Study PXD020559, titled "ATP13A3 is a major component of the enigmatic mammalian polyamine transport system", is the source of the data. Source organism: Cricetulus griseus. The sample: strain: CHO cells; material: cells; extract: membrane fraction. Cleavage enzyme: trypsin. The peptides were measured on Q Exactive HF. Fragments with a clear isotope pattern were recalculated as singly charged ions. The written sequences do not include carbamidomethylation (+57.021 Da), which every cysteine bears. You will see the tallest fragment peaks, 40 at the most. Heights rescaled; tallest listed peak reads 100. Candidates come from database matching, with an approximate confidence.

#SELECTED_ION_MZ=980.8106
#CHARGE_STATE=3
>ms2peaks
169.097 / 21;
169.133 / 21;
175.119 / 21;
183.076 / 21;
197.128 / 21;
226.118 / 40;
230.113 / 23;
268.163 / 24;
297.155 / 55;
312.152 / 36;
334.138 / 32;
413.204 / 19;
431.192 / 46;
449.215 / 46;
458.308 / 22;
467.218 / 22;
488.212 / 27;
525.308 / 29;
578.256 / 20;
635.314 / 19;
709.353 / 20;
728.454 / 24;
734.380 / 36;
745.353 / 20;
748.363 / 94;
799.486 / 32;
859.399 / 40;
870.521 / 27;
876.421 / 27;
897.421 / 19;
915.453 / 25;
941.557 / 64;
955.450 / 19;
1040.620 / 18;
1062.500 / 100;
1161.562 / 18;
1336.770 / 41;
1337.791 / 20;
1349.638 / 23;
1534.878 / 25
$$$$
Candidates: {"SALDGAMVVAASSVQGFSTVWQGLECAAK": "90%"}
PTMs: only the fixed ones; Chemical formula: C127H202N34O42S2; Calculated monoisotopic mass: 2939.4157 Da; Intensity explained: 35%; Bonds covered: 9 of 28; Precursor neutral mass: 2939.410 Da; Stretches of unproven order: S1-V8, V9-A10, A11-F17, S18-T19, G23-L24, C26-K29
Assignments: int AAS 230.113, y_4 449.215, y_5 578.256, b_8 745.353, y_7 748.363, y_8-NH3 859.399, y_8 876.421, b_10 915.453, y_9 1062.500, y_10 1161.562, y_12 1349.638